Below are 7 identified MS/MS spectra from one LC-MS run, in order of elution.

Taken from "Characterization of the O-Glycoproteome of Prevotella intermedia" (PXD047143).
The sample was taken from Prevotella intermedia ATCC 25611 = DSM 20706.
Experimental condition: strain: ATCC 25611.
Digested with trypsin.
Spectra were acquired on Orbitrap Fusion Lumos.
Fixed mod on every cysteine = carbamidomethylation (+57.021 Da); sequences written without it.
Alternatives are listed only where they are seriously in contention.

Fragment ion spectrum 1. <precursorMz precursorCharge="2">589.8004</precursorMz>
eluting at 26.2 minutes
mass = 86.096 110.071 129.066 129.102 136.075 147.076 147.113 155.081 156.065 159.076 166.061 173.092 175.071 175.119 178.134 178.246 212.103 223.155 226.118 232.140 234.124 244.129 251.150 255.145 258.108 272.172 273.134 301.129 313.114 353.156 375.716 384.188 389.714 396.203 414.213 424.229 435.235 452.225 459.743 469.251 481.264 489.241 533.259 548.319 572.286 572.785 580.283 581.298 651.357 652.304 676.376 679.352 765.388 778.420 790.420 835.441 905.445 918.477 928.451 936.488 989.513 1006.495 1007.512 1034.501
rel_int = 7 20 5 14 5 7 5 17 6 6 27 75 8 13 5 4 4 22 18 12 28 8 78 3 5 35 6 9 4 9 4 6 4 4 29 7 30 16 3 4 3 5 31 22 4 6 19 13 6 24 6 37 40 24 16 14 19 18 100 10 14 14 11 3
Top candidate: LHYLYQEGR
Match probability: 99%
Modified residues: none; Mass error: -1.5 ppm; Protein: Beta-ketoacyl-[acyl-carrier-protein] synthase III (fabH, A0A2A6EH02); Protein positions: 215-223; Precursor neutral mass: 1177.586 Da
Ion assignments:
86.096	imm L/I
110.071	imm H
136.075	imm Y
175.119	y1
223.155	a2
232.140	y2
251.150	b2
255.145	b4-H2O++
396.203	b3-H2O
414.213	b3
489.241	y4
533.259	y8++
652.304	y5
765.388	y6
928.451	y7
Probable co-eluting peptide: SSTDNQLYPR, charge 2, m/z 590.78; its peaks: b2 175.071, y2 272.172, y3 435.235, y4 548.319, y5 676.376, y6 790.420, y7 905.445, y8 1006.495

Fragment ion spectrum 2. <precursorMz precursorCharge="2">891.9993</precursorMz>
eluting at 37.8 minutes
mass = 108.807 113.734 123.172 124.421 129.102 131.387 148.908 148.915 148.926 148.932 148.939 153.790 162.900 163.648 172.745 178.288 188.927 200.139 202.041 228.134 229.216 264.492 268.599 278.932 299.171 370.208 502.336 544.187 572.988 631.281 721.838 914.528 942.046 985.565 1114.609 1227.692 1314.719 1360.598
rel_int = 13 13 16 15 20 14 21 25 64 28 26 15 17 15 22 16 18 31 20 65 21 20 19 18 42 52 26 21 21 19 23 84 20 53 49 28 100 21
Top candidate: NLAAVSIEAPESVVAGKK
Match probability: 99%
Modified residues: none; Mass error: -2.6 ppm; Precursor neutral mass: 1781.984 Da
Ion assignments:
129.102	y1-H2O
200.139	a2
228.134	b2
299.171	b3
370.208	b4
502.336	y5
914.528	y9
985.565	y10
1114.609	y11
1227.692	y12
1314.719	y13

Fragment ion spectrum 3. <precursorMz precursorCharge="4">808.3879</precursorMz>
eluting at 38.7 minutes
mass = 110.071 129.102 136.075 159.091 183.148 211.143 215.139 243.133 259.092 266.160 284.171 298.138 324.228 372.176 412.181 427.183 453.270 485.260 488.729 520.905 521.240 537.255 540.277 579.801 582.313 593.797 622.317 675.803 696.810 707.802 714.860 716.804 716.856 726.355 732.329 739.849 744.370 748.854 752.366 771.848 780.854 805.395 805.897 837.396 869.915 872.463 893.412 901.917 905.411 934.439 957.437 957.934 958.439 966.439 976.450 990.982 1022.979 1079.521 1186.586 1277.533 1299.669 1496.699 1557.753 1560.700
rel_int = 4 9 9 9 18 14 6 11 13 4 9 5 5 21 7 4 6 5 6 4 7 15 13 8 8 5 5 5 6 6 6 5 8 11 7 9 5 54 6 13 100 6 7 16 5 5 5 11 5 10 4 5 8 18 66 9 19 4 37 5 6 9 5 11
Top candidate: YSWKPEGGAPIIEEIPAEEM[+15.9949]DKAM[+15.9949]ELHK
Match probability: 90%
Modified residues: oxidation on M20 and oxidation on M24; Mass error: -2.7 ppm; Precursor neutral mass: 3229.522 Da
Ion assignments:
110.071	imm H
129.102	y1-H2O
136.075	imm Y
159.091	imm W
183.148	int. PI-CO
211.143	int. PI
215.139	int. IE-CO
243.133	int. IE
259.092	int. EE
266.160	y2-H2O
284.171	y2
298.138	int. PAE
324.228	int. PII
372.176	int. IEE
412.181	int. PEGGA
427.183	int. PAEE
453.270	int. PIIE
485.260	int. IIEE
488.729	b9++
520.905	y13+++
521.240	y13+++ isotope
537.255	b10++
582.313	int. PIIEE
593.797	b11++
696.810	y11++
714.860	b13++
726.355	y6-H2O
732.329	y12++
744.370	y6
748.854	y13-CH4SO++
752.366	y19+++
771.848	y13-H2O++
780.854	y13++
805.395	y14-CH4SO++
805.897	y14-CH4SO++ isotope
837.396	y14++
869.915	y15-CH4SO++
872.463	y7
901.917	y15++
905.411	b8
934.439	y16-CH4SO++
957.437	y16-H2O++
957.934	y16-H2O++ isotope
958.439	b9-H2O
966.439	y16++
976.450	b9
990.982	y17-CH4SO++
1022.979	y17++
1079.521	y18++
1186.586	b11
1299.669	b12
1496.699	y13-CH4SO
1557.753	b14
1560.700	y13

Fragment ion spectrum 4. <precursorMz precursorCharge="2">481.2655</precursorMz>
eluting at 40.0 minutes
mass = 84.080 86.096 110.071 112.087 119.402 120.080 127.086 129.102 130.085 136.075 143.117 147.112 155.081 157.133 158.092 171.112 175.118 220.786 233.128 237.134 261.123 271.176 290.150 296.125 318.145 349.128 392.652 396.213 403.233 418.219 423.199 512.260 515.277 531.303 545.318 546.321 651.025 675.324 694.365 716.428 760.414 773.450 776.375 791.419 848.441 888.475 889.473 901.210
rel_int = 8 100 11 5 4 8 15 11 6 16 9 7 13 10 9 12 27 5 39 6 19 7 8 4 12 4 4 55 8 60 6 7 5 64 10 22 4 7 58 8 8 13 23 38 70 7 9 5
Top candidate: IGPYLGWR
Match probability: 99%
Modified residues: none; Mass error: -1.8 ppm; Precursor neutral mass: 960.516 Da
Ion assignments:
86.096	imm L/I
112.087	imm R-NH3
127.086	int. GP-CO
136.075	imm Y
143.117	a2
155.081	int. GP
158.092	y1-NH3
171.112	b2
175.118	y1
233.128	int. PY-CO
261.123	int. PY
318.145	int. GPY
396.213	y6++
418.219	y3
531.303	y4
694.365	y5
791.419	y6
848.441	y7

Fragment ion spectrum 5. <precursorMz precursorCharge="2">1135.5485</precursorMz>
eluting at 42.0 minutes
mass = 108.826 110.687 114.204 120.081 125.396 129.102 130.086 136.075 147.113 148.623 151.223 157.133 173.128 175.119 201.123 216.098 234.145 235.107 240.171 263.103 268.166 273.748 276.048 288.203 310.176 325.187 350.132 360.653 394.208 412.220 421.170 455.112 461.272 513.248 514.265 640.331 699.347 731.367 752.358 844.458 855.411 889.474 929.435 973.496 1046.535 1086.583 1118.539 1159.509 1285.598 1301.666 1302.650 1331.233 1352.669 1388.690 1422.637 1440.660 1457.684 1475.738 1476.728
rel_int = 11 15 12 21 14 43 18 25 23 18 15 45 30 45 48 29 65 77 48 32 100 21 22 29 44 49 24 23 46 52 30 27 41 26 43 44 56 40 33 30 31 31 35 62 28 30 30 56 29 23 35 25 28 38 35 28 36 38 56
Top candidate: SIESYNTSSTNIELAQDELR
Match probability: 90%
Modified residues: none; Mass error: +5.0 ppm; Precursor neutral mass: 2269.082 Da
Ion assignments:
136.075	imm Y
173.128	a2
175.119	y1
201.123	b2
288.203	y2
514.265	y4-H2O
731.367	y6
844.458	y7
973.496	y8
1086.583	y9
1301.666	y11
1388.690	y12
1475.738	y13

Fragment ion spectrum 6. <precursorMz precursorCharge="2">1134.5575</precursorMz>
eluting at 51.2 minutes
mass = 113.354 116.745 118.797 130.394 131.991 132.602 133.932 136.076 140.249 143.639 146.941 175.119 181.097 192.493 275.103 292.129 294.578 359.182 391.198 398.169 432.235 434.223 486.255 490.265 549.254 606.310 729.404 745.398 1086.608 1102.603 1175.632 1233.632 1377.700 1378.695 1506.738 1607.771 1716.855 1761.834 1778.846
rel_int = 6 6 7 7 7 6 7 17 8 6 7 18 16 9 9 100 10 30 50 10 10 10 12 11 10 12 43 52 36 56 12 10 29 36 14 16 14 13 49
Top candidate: YQVVGNTEGSM[+15.9949]PFLPSLAWR
Match probability: 99%
Modified residues: oxidation on M11; Mass error: -1.8 ppm; Precursor neutral mass: 2267.100 Da
Ion assignments:
136.076	imm Y
175.119	y1
275.103	b2-NH3
292.129	b2
391.198	b3
432.235	y3
490.265	b4
729.404	y6
1086.608	y9
1233.632	y10
1377.700	y12
1378.695	y12 isotope
1506.738	y13
1761.834	y16-NH3
1778.846	y16

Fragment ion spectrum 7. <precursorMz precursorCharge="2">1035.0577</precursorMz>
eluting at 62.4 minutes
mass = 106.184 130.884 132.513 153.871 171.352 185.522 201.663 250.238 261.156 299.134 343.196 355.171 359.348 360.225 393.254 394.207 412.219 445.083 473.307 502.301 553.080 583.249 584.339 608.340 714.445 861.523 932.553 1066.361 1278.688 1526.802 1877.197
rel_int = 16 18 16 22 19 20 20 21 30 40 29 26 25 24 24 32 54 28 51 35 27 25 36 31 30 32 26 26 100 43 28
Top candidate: LSAGTLTFGGMTAFLQLVNK
Match probability: 90%
Modified residues: none; Mass error: -0.9 ppm; Precursor neutral mass: 2068.101 Da
Ion assignments:
261.156	y2
343.196	y3-NH3
360.225	y3
412.219	b5-H2O
473.307	y4
502.301	int. FLQL
584.339	y5-NH3
714.445	y6
861.523	y7
932.553	y8
1278.688	y12
1526.802	y14